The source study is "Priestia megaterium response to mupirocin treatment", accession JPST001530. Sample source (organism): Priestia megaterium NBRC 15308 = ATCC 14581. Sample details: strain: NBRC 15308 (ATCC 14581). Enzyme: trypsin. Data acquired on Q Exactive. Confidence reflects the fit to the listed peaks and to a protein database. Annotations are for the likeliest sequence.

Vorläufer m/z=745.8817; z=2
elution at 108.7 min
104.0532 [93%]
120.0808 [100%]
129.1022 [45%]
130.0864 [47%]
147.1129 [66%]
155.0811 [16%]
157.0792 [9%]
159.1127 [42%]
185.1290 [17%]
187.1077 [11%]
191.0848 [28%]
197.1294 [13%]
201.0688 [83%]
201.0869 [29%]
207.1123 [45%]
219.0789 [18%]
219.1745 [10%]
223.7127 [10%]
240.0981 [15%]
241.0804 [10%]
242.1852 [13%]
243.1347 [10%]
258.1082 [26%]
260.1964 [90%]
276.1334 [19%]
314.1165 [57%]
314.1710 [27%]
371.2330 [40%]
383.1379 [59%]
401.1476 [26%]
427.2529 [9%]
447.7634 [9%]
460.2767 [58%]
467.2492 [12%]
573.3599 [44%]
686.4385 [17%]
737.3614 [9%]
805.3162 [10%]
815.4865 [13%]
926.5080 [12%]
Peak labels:
mz,ion
147.1129,y1
260.1964,y2
460.2767,y4
573.3599,y5
686.4385,y6
815.4865,y7
314.1165,b3
401.1476,b4
805.3162,b7
129.1022,y1-H2O
130.0864,y1-NH3
242.1852,y2-H2O
371.2330,y3-H2O
383.1379,b4-H2O
155.0811,a2
737.3614,precursor-NH3(2+)
185.1290,internal IA
191.0848,internal MS-CO
201.0688,internal MS-H2O
201.0869,internal AE
219.0789,internal MS
240.0981,internal QE-H2O
243.1347,internal EI
258.1082,internal QE
276.1334,internal FQ
314.1710,internal IAE
427.2529,internal EIIA
104.0532,imm M
120.0808,imm F
Matches:
- [Gln->pyro-Glu]-QAMSFQEIIAEIK (99%)
Precursor mass error: +0.1 ppm
Matched intensity: 86%
Bond coverage: 8 of 12
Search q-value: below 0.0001
Source protein: Probable DNA-directed RNA polymerase subunit delta (rpoE, A0A0B6AMA4)
Position in protein: 31-43
Organism: Priestia megaterium